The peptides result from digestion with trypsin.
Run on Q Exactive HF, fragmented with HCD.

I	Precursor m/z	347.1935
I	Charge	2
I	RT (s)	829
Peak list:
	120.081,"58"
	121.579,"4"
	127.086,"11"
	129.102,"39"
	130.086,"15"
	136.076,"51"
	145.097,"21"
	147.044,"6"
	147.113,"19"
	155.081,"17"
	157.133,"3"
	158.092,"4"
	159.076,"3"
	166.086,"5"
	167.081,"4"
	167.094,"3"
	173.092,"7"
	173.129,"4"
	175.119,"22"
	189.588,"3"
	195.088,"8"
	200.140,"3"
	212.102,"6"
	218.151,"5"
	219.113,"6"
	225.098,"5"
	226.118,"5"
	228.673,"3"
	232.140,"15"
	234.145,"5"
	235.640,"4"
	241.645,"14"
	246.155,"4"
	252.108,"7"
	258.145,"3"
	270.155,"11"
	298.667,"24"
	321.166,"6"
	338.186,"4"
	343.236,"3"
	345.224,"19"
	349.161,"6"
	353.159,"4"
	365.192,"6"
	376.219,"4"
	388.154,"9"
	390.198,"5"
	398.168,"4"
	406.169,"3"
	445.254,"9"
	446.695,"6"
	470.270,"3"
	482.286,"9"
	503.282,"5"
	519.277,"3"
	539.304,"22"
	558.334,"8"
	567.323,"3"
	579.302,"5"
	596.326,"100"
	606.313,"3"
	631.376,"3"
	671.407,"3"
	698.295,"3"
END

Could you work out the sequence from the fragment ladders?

The precursor, m/z 347.1935 with charge state 2+, has neutral mass 692.372 Da.

y fragments, read from the C-terminus, starting with one water and one proton (19.018):
y1 175.119: +156.101 = R
y2 232.140: +57.021 = G
y3 345.224: +113.084 = L/I
y4 482.286: +137.062 = H
y5 539.304: +57.018 = G
y6 596.326: +57.022 = G
Subtracting the last y ion from MH+: 97.05 = P

b ladder as read from the N-terminus, with a proton (1.007) as the base:
b2 155.081: +154.074 = a gap consistent with G + P
b3 212.102: +57.021 = G
b4 349.161: +137.059 = H
From: last b ion; to: whole peptide (MH+ - H2O); difference: 326.21 = an unresolved gap

Record: peptide PGGHLGR, matched; mass 692.372 Da, calculated. The steps do not tell L from I, so the letters chosen there are not shown by the ladders.

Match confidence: 99%
Peak annotations: 127.086 -> a2 | 155.081 -> b2 | 158.092 -> y1-NH3 | 167.094 -> internal GH-CO | 175.119 -> y1 | 195.088 -> internal GH | 212.102 -> b3 | 232.140 -> y2 | 241.645 -> y4++ | 252.108 -> internal GGH | 270.155 -> y5++ | 298.667 -> y6++ | 321.166 -> a4 | 338.186 -> parent-H2O++ | 345.224 -> y3 | 349.161 -> b4 | 365.192 -> internal GGHL | 482.286 -> y4 | 539.304 -> y5 | 579.302 -> y6-NH3 | 596.326 -> y6